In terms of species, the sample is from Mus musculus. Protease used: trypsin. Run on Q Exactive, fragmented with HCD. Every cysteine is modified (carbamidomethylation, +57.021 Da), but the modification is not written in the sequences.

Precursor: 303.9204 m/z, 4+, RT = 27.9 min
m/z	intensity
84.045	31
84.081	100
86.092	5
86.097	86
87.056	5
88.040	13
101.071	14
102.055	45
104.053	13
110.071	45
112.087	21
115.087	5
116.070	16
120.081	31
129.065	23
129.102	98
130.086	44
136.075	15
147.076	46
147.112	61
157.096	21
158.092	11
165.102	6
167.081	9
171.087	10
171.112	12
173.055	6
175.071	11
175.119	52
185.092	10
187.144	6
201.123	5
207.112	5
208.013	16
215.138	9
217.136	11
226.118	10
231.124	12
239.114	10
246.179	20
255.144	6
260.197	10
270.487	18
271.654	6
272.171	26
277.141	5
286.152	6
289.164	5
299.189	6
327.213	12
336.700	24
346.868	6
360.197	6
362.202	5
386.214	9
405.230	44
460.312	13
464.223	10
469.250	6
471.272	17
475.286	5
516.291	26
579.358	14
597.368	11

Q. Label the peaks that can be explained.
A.
84.081,immonium K-NH3
86.097,immonium L/I
88.040,immonium D
110.071,immonium H
129.102,y1-H2O+
130.086,y1-NH3+
147.076,a2+
147.112,y1+
175.071,b2+
246.179,y2+
299.189,y5++
346.868,y9+++
460.312,y4+
471.272,y8++
579.358,y5-H2O+
597.368,y5+

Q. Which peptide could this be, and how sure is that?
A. SSPTDKHTLVK
P(correct): 0.99

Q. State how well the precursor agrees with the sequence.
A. Referenced to the computed m/z of 303.9200, the error is +1.2 ppm.

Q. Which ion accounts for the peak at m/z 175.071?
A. Assignment for m/z 175.071: b2+, i.e. the first 2 residues (SS), charge 1+.